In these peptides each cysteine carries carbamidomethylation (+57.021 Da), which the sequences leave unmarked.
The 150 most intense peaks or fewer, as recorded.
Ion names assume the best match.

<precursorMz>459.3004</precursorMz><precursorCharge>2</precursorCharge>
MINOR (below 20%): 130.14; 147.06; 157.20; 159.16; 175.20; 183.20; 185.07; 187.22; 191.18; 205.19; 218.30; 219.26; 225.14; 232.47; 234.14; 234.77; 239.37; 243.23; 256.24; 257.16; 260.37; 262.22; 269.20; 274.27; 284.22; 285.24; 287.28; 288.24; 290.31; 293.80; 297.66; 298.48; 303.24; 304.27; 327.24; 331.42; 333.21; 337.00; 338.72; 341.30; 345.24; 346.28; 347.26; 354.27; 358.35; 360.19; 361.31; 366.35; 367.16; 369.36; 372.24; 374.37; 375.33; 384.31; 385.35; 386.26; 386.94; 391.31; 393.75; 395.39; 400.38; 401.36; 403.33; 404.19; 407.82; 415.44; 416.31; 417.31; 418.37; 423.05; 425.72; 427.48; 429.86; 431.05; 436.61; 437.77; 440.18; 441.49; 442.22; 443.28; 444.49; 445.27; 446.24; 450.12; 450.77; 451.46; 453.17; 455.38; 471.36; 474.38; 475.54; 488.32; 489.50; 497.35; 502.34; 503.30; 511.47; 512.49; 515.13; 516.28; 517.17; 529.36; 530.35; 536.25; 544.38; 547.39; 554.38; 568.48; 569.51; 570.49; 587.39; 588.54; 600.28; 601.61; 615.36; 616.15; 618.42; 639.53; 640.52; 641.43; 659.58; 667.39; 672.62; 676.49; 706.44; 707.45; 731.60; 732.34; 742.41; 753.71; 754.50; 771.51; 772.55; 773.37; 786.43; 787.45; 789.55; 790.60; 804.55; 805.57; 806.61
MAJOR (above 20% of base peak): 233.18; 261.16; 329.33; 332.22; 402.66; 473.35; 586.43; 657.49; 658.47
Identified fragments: 657.49 is y6, 402.66 is y7^2, 233.18 is a2, 473.35 is y4, 261.16 is b2, 658.47 is y6 M+1, 586.43 is y5, 329.33 is y6^2, 332.22 is b3, 587.39 is y5 M+1, 771.51 is b7, 804.55 is y7, 474.38 is y4 M+1, 417.31 is a4, 303.24 is y2, 805.57 is y7 M+1, 772.55 is b7 M+1, 445.27 is b4, 516.28 is b5, 147.06 is y1, 639.53 is y6-H2O, 488.32 is a5, 517.17 is b5 M+1, 446.24 is b4 M+1
Rank 1: IFALAVRK
Conf.: 99%
Modifications: none; Elemental formula: C44H76N12O9; Calculated monoisotopic mass: 916.5858 Da; Precursor neutral mass: 916.586 Da; Residues the ladder does not order: none

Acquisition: Acquisition: CID on Orbitrap Fusion ETD. Fragment m/z values are accurate only to about 0.5. The sample consists of synthetic peptides.